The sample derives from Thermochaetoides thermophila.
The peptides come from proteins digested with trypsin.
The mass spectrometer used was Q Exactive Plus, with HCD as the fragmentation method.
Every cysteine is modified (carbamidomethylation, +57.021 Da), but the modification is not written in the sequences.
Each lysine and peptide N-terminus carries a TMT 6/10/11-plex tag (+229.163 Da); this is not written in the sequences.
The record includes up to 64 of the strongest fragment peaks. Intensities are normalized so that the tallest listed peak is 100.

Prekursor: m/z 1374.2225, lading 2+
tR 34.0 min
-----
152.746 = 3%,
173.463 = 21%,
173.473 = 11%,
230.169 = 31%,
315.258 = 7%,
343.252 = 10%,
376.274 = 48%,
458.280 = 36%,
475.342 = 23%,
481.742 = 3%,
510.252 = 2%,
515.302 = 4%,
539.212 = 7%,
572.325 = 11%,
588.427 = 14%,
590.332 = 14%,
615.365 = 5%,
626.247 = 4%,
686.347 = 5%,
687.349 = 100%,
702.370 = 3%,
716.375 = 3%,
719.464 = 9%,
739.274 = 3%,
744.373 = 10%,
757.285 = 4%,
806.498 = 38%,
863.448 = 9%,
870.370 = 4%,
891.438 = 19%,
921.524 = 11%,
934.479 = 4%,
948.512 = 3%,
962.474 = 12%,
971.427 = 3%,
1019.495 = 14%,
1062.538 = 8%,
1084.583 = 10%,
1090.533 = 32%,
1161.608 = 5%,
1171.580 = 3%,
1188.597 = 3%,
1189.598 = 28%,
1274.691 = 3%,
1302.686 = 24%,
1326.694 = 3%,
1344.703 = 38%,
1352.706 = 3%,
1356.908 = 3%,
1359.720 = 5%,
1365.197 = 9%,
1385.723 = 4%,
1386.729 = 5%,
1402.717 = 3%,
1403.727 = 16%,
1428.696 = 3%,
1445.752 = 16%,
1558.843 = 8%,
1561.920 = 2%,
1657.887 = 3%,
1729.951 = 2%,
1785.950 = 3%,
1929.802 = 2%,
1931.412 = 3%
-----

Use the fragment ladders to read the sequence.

The precursor, m/z 1374.2225 with charge state 2+, has neutral mass 2746.430 Da.

y-ion series, C-terminus onward, starting at 19.018 (water plus a proton):
y1 376.274: +357.256 = K(+229.16)
y2 475.342: +99.068 = V
y3 588.427: +113.085 = L/I
y4 719.464: +131.037 = M
y5 806.498: +87.034 = S
y6 921.524: +115.026 = D
y7 1084.583: +163.059 = Y
y9 1344.703: +260.120 = tentatively L/I + M(+15.99), or P + Y, order unknown
y10 1445.752: +101.049 = T
y11 1558.843: +113.091 = L/I
y? 1785.950: +227.107 = tentatively L/I + N, or Q + V, order unknown
Taking the last y ion from MH+ leaves 961.49 = unidentified residues

Take a proton (1.007) as the start and read the b series from the N-terminus:
b1 343.252: +342.245 = L/I with the terminal +229.16
b2 458.280: +115.028 = D
b3 515.302: +57.022 = G
b4 572.325: +57.023 = G
b5 687.349: +115.024 = maybe D
b6 744.373: +57.024 = G
b7 891.438: +147.065 = F
b8 962.474: +71.036 = A
b9 1019.495: +57.021 = G
b10 1090.533: +71.038 = A
b11 1189.598: +99.065 = V
b12 1302.686: +113.088 = L/I
b13 1403.727: +101.041 = T

Together the steps give LDGG[115.024]GFAGAVLT[260.120]YDSMLVK, with each open stretch written as its mass. Each L may be isoleucine.

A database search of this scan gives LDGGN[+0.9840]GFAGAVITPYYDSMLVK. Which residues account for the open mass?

115.024: N[+0.9840], 115.027 by calculation
260.120: PY, 260.116 by calculation
The peptide's calculated mass is 2746.429 Da.

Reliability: confident
Annotation:
230.169: tag ion
315.258: a1
343.252: b1
376.274: y1
458.280: b2
475.342: y2
515.302: b3
539.212: int. PYYD
572.325: b4
588.427: y3
626.247: int. PYYDS
687.349: b5
716.375: a6
719.464: y4
744.373: b6
757.285: int. PYYDSM
806.498: y5
863.448: a7
891.438: b7
921.524: y6
934.479: a8
962.474: b8
1019.495: b9
1062.538: a10
1084.583: y7
1090.533: b10
1161.608: a11
1171.580: b11-H2O
1189.598: b11
1274.691: a12
1302.686: b12
1326.694: y9-H2O
1344.703: y9
1385.723: b13-H2O
1386.729: b13-H2O 13C
1403.727: b13
1445.752: y10
1558.843: y11
1657.887: y12
1785.950: y14